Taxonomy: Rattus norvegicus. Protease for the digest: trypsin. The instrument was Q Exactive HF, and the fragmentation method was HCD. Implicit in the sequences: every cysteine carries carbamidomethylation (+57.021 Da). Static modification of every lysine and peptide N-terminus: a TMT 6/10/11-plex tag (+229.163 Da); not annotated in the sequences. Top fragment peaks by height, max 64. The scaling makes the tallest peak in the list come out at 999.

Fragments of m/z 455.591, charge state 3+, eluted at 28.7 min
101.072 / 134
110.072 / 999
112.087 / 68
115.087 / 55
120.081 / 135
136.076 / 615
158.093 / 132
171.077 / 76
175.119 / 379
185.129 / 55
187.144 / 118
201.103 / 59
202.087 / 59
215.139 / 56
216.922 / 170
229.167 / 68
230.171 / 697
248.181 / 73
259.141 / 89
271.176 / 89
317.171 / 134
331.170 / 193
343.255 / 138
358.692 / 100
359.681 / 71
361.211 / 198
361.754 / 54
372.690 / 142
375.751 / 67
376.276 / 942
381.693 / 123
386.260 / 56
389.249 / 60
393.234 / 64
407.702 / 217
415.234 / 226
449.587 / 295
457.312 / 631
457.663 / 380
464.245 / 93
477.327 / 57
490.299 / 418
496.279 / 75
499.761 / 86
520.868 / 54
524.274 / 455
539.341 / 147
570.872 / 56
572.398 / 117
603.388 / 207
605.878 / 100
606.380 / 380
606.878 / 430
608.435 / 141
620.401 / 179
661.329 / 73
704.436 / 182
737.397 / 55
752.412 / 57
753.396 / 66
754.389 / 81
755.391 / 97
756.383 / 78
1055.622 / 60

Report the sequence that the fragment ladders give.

Precursor (3+) at m/z 455.591: neutral mass 1363.751 Da.

The y series goes from the C-terminus, and its starting value is water plus a proton (19.018):
y1 175.119: +156.101 = R
y3 389.249: +214.130 = possibly L/I + T (order not shown)
y4 490.299: +101.050 = T
y5 603.388: +113.089 = L/I
y6 704.436: +101.048 = T
From the end of the y ladder to the whole peptide (MH+): 660.32 = unidentified residues

b series, read from the N-terminus, beginning at a proton (1.007):
b1 361.211: +360.204 = M with the terminal +229.16
b2 524.274: +163.063 = Y
b3 661.329: +137.055 = H

These singly charged ions give only part of the sequence: MYHTLT(214.130 Da)R. I and L are not distinguished.

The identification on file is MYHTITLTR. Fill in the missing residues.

- LT: calculated 214.132, observed 214.130
Peptide mass: 1363.748 Da (calculated).

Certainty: very strong
Ion assignments:
* 110.07 = imm. H
* 112.09 = imm. R-NH3
* 136.08 = imm. Y
* 158.09 = y(1)-NH3
* 175.12 = y(1)
* 230.17 = cleaved tag
* 259.14 = y(2)-NH3
* 331.17 = b(3)++
* 361.21 = b(1)
* 372.69 = b(4)-H2O++
* 381.69 = b(4)++
* 389.25 = y(3)
* 449.59 = precursor-H2O+++
* 490.30 = y(4)
* 496.28 = a(2)
* 524.27 = b(2)
* 603.39 = y(5)
* 661.33 = b(3)
* 704.44 = y(6)